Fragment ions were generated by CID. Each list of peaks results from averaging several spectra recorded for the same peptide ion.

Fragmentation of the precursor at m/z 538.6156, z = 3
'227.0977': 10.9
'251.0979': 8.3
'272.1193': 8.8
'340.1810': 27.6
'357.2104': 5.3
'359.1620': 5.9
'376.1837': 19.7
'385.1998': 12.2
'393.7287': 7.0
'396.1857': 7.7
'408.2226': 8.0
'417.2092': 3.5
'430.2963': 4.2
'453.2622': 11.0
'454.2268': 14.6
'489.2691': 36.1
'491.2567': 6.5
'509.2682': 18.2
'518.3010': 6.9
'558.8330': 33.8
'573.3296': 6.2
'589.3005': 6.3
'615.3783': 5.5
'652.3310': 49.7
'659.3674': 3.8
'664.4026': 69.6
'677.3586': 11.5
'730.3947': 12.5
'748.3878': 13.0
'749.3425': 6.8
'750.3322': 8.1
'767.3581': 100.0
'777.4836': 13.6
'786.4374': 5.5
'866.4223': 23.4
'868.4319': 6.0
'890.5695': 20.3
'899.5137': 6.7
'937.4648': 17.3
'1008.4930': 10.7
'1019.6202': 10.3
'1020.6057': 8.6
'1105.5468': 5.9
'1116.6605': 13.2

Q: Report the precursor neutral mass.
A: The neutral mass is 1612.825 Da, from (m/z − 1.00728) × 3.

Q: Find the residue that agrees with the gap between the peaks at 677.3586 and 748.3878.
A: Here the gap is 71.0292, a match for alanine (A) with its residue mass of 71.0371.

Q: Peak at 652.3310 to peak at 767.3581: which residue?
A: The two peaks differ by 115.0271; this matches aspartate (D), residue mass 115.0269.

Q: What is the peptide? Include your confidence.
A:
1) LFFTPAAVDYLNSR - near certain

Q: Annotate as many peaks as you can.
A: y3 at 376.1837 | y4 at 489.2691 | y5 at 652.3310 | y6 at 767.3581 | y7 at 866.4223 | y8 at 937.4648 | y9 at 1008.4930 | y10 at 1105.5468 | b3 at 408.2226 | b4 at 509.2682 | b6 at 677.3586 | b7 at 748.3878 | y3-NH3 at 359.1620 | y6-H2O at 749.3425 | y6-NH3 at 750.3322 | b4-H2O at 491.2567 | int. FFT at 396.1857 | int. FTPA at 417.2092 | int. PAAVD at 454.2268

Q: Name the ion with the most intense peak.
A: Peak m/z 767.3581 -> y6: the last 6 residues (DYLNSR), charge 1+.

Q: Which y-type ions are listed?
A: y3, y4, y5, y6, y7, y8, y9 and y10.